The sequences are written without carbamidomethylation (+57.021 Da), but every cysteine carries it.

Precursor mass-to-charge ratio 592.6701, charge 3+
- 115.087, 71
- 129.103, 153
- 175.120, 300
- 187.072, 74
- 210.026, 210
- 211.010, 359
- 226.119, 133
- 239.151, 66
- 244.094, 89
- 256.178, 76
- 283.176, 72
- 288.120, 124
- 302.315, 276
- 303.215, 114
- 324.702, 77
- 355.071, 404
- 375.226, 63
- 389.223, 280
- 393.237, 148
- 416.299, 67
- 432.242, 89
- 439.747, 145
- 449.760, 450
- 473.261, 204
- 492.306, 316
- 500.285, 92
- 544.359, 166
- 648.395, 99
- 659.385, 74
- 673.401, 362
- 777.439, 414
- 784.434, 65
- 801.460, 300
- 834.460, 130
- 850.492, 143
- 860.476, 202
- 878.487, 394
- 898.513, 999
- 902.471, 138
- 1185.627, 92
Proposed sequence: VRHVVGETPQEQLKR
ID confidence: 99%
Modifications: none | Calculated mass: 1774.9802 Da | Intensity explained: 72% | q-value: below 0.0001 | Protein match: NLR family pyrin domain containing 8 (NLRP8, E1BL33) | Residues: 441-455 | Organism: Bos taurus | Precursor neutral mass: 1774.988 Da
Assignments:
  898.513 y7
  449.760 y7^2+
  777.439 b7
  878.487 b8
  673.401 y5
  492.306 b4
  175.120 y1
  801.460 y6
  389.223 b7^2+
  860.476 b8-H2O
  544.359 y4
  393.237 b3
  439.747 b8^2+
  850.492 a8
  226.119 int. PQ
  288.120 int. GET
  303.215 y2
  648.395 b6
  500.285 y8^2+
  1185.627 y10
  324.702 b6^2+
  256.178 b2
  187.072 int. GE
  416.299 y3
  239.151 b2-NH3
  784.434 y6-NH3
  375.226 b3-H2O

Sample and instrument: Source organism: Bos taurus. The sample: material: in vitro matured oocytes (pool of 200). Peptides were produced with trypsin as the protease. Which instrument? Q Exactive.